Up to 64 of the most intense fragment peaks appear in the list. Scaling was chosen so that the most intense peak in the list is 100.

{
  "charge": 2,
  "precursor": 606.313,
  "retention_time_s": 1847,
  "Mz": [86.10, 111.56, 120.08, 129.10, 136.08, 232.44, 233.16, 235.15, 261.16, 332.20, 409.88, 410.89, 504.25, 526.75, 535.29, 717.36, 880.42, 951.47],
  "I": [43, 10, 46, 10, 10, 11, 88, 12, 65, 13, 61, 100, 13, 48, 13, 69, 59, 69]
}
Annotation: 504.25: y4+, 717.36: y7+ +GGV, 880.42: y8+ +Y, 951.47: y9+ +A, 261.16: b2+ +LF, 332.20: b3+ +A, 233.16: a2+, 86.10: imm(L/I), 120.08: imm(F), 136.08: imm(Y)
Candidate peptides:
  LFAYGGVNQSR (90%)
PTMs: none
Matched intensity: 64%
Bond coverage: 4 of 10
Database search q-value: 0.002
Precursor neutral mass: 1210.611 Da
Order not fixed by the main ion series: L1-F2, G5-V7, N8-R11

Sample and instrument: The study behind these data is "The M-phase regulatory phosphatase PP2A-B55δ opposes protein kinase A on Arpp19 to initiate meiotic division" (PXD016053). Derived from Xenopus laevis. The proteins underwent trypsin digestion. The spectra were recorded on Q Exactive Plus.